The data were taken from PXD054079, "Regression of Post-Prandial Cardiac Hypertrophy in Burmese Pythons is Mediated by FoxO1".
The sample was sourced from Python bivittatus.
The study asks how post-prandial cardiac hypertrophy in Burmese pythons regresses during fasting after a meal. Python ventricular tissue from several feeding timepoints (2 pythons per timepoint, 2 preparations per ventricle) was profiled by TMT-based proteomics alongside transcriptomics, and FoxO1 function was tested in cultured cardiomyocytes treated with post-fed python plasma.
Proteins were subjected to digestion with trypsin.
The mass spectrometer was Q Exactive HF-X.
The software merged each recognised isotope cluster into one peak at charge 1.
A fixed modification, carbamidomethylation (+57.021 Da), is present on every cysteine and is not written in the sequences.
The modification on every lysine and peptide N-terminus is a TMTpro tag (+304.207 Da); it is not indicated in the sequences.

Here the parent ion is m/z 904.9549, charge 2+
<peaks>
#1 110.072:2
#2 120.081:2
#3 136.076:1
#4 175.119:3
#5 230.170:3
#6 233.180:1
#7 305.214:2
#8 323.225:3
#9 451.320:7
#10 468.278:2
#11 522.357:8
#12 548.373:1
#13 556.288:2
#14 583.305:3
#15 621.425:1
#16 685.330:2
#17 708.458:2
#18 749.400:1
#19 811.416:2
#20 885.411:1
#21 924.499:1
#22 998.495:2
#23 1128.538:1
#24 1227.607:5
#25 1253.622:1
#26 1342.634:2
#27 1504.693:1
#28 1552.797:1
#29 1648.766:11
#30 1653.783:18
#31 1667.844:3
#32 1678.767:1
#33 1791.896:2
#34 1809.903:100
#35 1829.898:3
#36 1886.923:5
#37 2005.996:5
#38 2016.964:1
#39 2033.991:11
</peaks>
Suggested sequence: YDVEIAEEYFAR
Confidence in the match: highly likely
Elemental formula: C77[13C]7H122N16[15N]2O26
Intensity explained: 11%
Bond coverage: 7 of 11
Protein: E3 ubiquitin-protein ligase UBR4 (UBR4, A0A9F5IM08)
Species: Python bivittatus
Precursor neutral mass: 1807.895 Da
Fragment assignments: b2 583.305; y1 175.119; b4 811.416; immonium F 120.081; whole tag 305.214; b1 468.278; y8 998.495; y4 556.288; y5 685.330; b5 924.499; immonium Y 136.076; b8 1253.622; y7 885.411